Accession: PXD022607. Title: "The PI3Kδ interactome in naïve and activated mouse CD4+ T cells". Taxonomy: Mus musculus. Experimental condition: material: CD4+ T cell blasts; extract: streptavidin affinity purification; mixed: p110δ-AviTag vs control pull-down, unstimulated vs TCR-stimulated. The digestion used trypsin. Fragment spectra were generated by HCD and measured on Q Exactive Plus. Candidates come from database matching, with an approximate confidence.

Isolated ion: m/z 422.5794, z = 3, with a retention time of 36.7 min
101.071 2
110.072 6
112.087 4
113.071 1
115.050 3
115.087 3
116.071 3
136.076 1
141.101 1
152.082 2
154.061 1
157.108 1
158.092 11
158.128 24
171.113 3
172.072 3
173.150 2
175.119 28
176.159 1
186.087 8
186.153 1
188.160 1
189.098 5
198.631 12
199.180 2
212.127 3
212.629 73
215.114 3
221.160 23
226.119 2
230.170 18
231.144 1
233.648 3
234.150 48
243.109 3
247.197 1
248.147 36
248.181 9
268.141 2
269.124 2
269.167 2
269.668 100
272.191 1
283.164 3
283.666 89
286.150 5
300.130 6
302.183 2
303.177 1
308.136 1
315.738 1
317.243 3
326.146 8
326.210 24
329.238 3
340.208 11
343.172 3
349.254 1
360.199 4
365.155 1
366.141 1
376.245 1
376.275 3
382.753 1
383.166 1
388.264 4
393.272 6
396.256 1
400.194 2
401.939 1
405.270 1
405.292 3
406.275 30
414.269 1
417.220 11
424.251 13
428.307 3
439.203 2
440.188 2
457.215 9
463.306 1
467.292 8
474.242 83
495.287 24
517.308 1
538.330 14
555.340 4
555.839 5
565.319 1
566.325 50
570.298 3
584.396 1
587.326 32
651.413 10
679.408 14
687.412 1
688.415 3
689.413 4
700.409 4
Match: (+229.16)-H(+57.02)AALLGGGQR
Confidence: 0.90
Molecular formula: C51[13C]4H93N18[15N]O15
Precursor mass error: -3.1 ppm
Explained intensity: 60%
Protein's organism: Mus musculus
Observed mass: 1264.716 Da
Order taken from the database: none
Peak labels: 101.071: Imm-Q | 110.072: Imm-H | 112.087: Imm-R-NH3 | 115.050: internal GG | 157.108: y_1-H2O | 158.092: y_1-NH3 | 171.113: internal LG | 172.072: internal GGG | 175.119: y_1 | 186.087: internal GQ | 212.629: b_1++ | 230.170: cleaved tag | 243.109: internal GGQ | 248.147: b_2++ | 283.666: b_3++ | 286.150: y_2-NH3 | 300.130: internal GGGQ | 303.177: y_2 | 340.208: b_4++ | 343.172: y_3-NH3 | 360.199: y_3 | 396.256: a_1 | 400.194: y_4-NH3 | 417.220: y_4 | 424.251: b_1 | 457.215: y_5-NH3 | 467.292: a_2 | 474.242: y_5 | 495.287: b_2 | 538.330: a_3 | 566.325: b_3 | 570.298: y_6-NH3 | 587.326: y_6 | 651.413: a_4 | 679.408: b_4 | 700.409: y_7